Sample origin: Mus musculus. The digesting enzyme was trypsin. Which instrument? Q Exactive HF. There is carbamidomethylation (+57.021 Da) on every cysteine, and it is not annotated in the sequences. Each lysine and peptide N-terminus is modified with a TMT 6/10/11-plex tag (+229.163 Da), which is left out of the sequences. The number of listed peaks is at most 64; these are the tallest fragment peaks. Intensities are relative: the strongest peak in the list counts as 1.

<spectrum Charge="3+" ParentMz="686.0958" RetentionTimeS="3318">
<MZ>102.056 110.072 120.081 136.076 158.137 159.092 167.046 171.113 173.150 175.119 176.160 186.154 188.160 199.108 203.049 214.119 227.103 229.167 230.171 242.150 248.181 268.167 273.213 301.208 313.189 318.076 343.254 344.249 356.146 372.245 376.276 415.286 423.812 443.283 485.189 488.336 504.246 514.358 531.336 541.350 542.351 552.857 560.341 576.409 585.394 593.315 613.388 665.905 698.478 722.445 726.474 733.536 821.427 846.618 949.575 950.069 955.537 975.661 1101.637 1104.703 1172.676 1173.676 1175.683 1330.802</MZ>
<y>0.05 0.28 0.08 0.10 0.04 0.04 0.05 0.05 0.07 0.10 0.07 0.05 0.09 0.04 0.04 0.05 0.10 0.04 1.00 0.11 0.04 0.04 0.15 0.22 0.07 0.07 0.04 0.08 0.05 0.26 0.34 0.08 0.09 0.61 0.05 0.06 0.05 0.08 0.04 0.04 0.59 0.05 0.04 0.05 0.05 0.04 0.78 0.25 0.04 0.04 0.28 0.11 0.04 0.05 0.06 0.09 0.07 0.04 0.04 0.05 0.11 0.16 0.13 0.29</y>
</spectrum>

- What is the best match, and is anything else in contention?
  1) AAAVALPEEELKK (prob. 0.99)

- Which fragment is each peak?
  imm. E 102.056, AV internal 171.113, PE-CO internal 199.108, PE internal 227.103, intact tag 230.171, AAV internal 242.150, a1 273.213, b1 301.208, AAVA internal 313.189, a2 344.249, PEE internal 356.146, b2 372.245, y1 376.276, a3 415.286, y3++ 423.812, b3 443.283, PEEE internal 485.189, y4++ 488.336, a4 514.358, b4 542.351, y5++ 552.857, a5 585.394, b5 613.388, y7++ 665.905, a6 698.478, y8++ 722.445, b6 726.474, y2 733.536, y3 846.618, PEEELK internal 955.537, y4 975.661, y5 1104.703, y7 1330.802

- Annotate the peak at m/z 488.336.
  m/z: 488.336 | Ion: y4++ | Description: the last 4 residues (ELKK), charge 2+

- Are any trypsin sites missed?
  Cleavage did not occur after K12; the total is 1.

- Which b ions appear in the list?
  b1, b2, b3, b4, b5 and b6.